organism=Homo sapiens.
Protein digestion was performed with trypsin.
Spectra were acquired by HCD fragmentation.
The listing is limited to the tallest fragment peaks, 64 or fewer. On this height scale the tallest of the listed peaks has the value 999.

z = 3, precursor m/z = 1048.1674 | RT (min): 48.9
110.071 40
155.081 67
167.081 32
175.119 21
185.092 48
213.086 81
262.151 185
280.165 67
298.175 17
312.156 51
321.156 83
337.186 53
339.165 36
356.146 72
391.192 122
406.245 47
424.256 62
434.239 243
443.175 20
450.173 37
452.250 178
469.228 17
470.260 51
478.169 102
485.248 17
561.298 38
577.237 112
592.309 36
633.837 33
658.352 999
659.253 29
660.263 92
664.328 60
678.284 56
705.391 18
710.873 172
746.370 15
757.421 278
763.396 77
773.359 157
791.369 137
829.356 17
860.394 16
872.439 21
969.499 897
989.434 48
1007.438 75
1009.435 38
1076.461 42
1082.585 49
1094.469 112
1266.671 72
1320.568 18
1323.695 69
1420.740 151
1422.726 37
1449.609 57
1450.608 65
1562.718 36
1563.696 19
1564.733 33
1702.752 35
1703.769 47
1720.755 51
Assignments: 175.12 y1 | 262.15 y2 | 391.19 y3 | 561.30 y5 | 658.35 y6 | 757.42 y7 | 872.44 y8 | 969.50 y9 | 485.25 y9^2+ | 1082.59 y10 | 1266.67 y12 | 633.84 y12^2+ | 1323.70 y13 | 1420.74 y14 | 710.87 y14^2+ | 155.08 int PG | 167.08 int SP-H2O | 185.09 int SP | 213.09 int PD | 280.17 int PSL-H2O | 298.18 int PSL | 312.16 int PDV | 339.17 int PGPS | 356.15 int PEE | 443.18 int ESPE | 452.25 int PGPSL | 469.23 int PEEL | 110.07 immonium H
Putative peptide: [Acetyl]-ENGHVTISESPEELGTPGPSLPDVPGIESR
Certainty: highly likely
Other possibilities: none close
PTMs: acetylation on the N-terminus | Molecular formula: C134H212N36O51 | Monoisotopic mass: 3141.5102 Da | Precursor mass error: -9.5 ppm | Backbone bonds with an ion: 12 of 29